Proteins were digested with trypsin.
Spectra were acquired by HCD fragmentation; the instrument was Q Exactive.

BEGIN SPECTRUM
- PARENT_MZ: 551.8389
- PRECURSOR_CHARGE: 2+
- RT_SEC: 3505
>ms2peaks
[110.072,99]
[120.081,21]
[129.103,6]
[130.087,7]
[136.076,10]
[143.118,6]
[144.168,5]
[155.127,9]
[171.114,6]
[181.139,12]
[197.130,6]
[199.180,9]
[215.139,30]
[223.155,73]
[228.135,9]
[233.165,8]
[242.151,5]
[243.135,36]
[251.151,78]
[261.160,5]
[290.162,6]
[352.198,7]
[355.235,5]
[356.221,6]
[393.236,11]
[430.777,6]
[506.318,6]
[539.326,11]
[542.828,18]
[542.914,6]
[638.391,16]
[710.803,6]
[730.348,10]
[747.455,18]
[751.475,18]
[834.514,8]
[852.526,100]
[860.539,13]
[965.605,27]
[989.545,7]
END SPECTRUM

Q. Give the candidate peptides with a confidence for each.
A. HLTIVSLASR(+6.02) [almost certain]

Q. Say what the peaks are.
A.
- 181.139: y1 +R(+6.02)
- 539.326: y5
- 638.391: y6 +V
- 751.475: y7 +I
- 852.526: y8 +T
- 965.605: y9 +L
- 251.151: b2 +HL
- 352.198: b3 +T
- 261.160: y5-H2O++
- 834.514: y8-H2O
- 223.155: a2
- 542.828: precursor-H2O++
- 197.130: internal LT-H2O
- 215.139: internal LT
- 110.072: imm(H)

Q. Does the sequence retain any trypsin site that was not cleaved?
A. There are none.

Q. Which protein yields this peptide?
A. COP9 signalosome complex subunit 7b (COPS7B, Q9H9Q2), residues 98 to 107.

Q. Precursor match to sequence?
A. Calc. m/z 551.8374, error +2.8 ppm.